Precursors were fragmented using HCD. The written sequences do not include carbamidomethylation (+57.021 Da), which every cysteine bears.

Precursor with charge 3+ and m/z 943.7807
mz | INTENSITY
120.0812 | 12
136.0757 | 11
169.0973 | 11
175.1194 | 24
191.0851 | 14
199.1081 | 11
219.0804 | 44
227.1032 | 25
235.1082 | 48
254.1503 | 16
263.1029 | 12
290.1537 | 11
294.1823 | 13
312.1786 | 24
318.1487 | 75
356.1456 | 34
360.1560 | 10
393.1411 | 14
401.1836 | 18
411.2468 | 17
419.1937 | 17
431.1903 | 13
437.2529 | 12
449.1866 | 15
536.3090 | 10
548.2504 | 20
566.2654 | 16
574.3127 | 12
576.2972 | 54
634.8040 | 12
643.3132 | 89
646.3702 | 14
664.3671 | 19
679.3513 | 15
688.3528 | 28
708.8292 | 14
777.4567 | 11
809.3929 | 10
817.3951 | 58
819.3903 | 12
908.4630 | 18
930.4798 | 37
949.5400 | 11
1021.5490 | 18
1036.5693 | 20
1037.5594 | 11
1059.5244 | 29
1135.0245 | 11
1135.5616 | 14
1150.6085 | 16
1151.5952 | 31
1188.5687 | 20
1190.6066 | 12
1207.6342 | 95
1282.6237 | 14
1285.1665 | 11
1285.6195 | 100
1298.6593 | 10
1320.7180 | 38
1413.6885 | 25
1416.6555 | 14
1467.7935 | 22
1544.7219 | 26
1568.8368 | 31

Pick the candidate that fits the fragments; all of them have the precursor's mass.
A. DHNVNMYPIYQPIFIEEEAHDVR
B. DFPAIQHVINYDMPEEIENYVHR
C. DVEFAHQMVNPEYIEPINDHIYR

Result: B, DFPAIQHVINYDMPEEIENYVHR.

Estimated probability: 99%
Peak assignments: Imm-F at 120.0812; Imm-Y at 136.0757; int(PA) at 169.0973; y1 at 175.1194; int(PE-CO) at 199.1081; int(PE) at 227.1032; a2 at 235.1082; b2 at 263.1029; y2 at 312.1786; int(PEE) at 356.1456; b3 at 360.1560; int(NYD) at 393.1411; y3 at 411.2468; b4 at 431.1903; y4 at 574.3127; y10-NH3^2 at 634.8040; y10^2 at 643.3132; int(PAIQHV) at 646.3702; y5 at 688.3528; y11^2 at 708.8292; b7 at 809.3929; y6 at 817.3951; b8 at 908.4630; y7 at 930.4798; b9 at 1021.5490; y8 at 1059.5244; y18-NH3^2 at 1135.0245; y9 at 1188.5687; y10 at 1285.6195; b11 at 1298.6593; b12 at 1413.6885; y11 at 1416.6555; b13 at 1544.7219